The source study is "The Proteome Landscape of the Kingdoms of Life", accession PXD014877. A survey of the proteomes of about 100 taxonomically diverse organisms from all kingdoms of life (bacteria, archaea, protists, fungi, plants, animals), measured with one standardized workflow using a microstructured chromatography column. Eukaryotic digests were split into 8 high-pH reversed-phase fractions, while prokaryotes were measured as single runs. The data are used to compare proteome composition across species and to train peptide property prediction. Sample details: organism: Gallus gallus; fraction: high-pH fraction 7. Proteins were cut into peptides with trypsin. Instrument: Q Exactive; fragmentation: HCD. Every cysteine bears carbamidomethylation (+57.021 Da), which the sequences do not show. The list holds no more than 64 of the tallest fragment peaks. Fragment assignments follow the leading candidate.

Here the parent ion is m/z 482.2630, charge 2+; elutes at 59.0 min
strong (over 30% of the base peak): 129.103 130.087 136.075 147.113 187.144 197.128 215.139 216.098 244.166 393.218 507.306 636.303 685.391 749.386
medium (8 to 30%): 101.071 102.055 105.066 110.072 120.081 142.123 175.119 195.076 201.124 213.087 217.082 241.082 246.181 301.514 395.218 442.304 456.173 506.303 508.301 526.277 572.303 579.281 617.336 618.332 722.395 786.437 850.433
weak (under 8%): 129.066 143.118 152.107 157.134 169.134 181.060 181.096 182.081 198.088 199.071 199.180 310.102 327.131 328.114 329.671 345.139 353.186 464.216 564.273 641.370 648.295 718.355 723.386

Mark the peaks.
147.113 y(1) +K; 244.166 y(2) +P; 579.281 y(5) +SM(ox)T; 636.303 y(6) +G; 749.386 y(7) +L; 850.433 y(8) +T; 215.139 b(2) +LT; 129.103 y(1)-H2O; 130.087 y(1)-NH3; 572.303 y(6)-CH4SO; 685.391 y(7)-CH4SO; 786.437 y(8)-CH4SO; 197.128 b(2)-H2O; 187.144 a(2)

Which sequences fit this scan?
1. LTLGSM(ox)TPK (very strong, 99%)

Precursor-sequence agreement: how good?
Theory gives m/z 482.2626; the error is then +0.8 ppm.